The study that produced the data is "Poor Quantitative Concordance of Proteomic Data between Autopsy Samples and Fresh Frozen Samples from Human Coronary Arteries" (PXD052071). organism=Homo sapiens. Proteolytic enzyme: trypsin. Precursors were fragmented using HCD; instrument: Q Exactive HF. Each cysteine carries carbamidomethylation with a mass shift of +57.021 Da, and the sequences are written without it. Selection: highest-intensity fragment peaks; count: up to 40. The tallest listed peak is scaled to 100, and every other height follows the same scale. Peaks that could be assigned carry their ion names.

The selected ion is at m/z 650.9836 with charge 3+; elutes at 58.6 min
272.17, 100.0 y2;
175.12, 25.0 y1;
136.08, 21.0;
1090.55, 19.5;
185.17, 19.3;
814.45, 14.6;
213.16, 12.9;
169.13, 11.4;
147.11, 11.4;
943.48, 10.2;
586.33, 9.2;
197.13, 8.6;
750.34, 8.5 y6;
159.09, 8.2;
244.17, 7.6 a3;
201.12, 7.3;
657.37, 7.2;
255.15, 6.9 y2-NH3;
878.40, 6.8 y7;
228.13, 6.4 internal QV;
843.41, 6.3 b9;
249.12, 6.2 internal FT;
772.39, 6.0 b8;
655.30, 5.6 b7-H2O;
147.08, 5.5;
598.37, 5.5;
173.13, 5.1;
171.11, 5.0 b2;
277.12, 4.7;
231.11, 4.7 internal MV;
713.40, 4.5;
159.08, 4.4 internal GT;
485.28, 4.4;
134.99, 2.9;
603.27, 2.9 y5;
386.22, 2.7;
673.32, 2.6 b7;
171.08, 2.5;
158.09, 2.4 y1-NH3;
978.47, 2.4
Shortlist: {"IGTDGTQVAMVQFTDDPR": "90%"}
Mods: none; Formula: C82H131N23O30S; Monoisotopic mass: 1949.9153 Da; Bond coverage: 9 of 17; Neutral mass: 1949.929 Da
Likely interfering peptide: VLFETDLVNPR, 2+, precursor 651.86. Ions: b2 213.16, y3 386.22, y5 598.37, y6 713.40, y7 814.45, y8 943.48, y9 1090.55